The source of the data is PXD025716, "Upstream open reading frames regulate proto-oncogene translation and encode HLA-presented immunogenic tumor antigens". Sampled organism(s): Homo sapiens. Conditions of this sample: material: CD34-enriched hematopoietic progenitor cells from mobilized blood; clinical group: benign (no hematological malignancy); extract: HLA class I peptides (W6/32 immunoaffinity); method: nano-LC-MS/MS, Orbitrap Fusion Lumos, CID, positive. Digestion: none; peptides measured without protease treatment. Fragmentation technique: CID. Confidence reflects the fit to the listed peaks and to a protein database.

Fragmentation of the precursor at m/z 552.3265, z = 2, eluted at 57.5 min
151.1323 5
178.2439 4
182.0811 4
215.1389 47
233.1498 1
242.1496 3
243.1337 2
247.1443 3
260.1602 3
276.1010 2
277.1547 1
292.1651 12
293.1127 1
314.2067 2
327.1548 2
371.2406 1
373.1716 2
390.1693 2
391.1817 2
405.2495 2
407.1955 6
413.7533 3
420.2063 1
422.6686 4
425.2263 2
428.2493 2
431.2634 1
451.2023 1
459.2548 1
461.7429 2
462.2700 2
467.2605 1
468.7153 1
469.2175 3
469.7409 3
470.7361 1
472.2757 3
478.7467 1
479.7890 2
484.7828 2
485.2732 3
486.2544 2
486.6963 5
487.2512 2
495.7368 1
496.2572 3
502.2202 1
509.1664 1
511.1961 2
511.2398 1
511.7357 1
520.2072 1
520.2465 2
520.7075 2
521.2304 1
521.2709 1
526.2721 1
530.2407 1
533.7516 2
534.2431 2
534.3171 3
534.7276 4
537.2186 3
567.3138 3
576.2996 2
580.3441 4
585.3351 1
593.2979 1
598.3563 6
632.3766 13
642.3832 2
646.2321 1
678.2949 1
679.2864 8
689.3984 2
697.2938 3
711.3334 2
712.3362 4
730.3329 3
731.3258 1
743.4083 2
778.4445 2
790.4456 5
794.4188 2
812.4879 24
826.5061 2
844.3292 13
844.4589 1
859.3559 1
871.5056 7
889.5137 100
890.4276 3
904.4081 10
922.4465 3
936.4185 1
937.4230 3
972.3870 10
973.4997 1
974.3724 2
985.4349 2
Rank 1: YKIGGIGTVPV, near certain, 99%
Mods: none; Monoisotopic mass: 1102.6386 Da; Matched intensity: 51%; Backbone bonds with an ion: 7 of 10; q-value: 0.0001
Identified fragments: b9 889.5137 | y2 215.1389 | y9 812.4879 | b6 632.3766 | b2 292.1651 | b9-H2O 871.5056 | b8 790.4456 | y5 472.2757 | b10-NH3++ 485.2732 | b4 462.2700 | y3 314.2067 | y7 642.3832 | b7 689.3984 | b3 405.2495 | b10-H2O++ 484.7828